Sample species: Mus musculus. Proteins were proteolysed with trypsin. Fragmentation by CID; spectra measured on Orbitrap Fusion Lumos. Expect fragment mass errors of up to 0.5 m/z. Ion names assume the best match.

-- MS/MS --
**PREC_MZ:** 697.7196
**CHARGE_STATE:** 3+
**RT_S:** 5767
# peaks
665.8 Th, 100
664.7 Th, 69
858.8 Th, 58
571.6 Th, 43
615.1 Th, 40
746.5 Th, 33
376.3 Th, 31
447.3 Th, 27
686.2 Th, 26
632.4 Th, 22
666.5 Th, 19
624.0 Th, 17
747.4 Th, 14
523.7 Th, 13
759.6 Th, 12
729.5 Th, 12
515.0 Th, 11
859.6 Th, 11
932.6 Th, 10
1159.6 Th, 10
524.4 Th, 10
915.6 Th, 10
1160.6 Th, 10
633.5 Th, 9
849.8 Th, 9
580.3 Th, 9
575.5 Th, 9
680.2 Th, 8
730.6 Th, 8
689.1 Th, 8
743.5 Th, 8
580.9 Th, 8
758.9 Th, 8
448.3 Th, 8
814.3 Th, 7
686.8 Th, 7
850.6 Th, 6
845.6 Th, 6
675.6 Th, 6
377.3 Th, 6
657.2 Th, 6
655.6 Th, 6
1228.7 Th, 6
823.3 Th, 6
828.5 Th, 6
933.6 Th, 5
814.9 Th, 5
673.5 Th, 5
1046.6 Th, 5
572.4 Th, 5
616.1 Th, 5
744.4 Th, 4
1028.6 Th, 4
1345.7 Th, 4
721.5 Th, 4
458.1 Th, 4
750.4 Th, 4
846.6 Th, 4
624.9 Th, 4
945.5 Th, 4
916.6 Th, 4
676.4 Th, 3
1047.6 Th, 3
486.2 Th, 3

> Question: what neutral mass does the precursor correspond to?
Mass (neutral) 2090.137 Da, computed as (m/z − 1.00728) × 3.

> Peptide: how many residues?
Residues: 17.

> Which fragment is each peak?
376.3 (y1 +K(+229.16)); 447.3 (y2 +A); 575.5 (y3 +Q); 632.4 (y4 +G); 746.5 (y5 +N); 845.6 (y6 +V); 932.6 (y7 +S); 743.5 (b6); 945.5 (b8 +SD); 1046.6 (b9 +T); 1159.6 (b10 +L); 580.3 (b10(2+)); 624.0 (b11(2+) +S); 1345.7 (b12 +V); 673.5 (b12(2+)); 758.9 (b14(2+) +NG); 858.8 (b16(2+) +QA); 729.5 (y5-17); 828.5 (y6-17); 915.6 (y7-17); 571.6 (b10-18(2+)); 1228.7 (b11-18); 615.1 (b11-18(2+)); 664.7 (b12-18(2+)); 721.5 (b13-18(2+)); 515.0 (b9-18(2+) or y8-17(2+)); 523.7 (b9(2+) or y8(2+)); 377.3 (y1 isotope); 448.3 (y2 isotope); 633.5 (y4 isotope); 744.4 (b6 isotope); 747.4 (y5 isotope); 846.6 (y6 isotope); 916.6 (y7-17 isotope); 933.6 (y7 isotope); 1047.6 (b9 isotope)

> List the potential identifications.
#1 (+229.16)-VNTAGASDTLSVNGQAK(+229.16) (confidence 0.99)

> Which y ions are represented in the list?
y1, y2, y3, y4, y5, y6 and y7.

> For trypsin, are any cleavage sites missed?
Zero.

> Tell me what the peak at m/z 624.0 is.
Ion: b11(2+). m/z: 624.0. Corresponds to the first 11 residues (VNTAGASDTLS), charge 2+.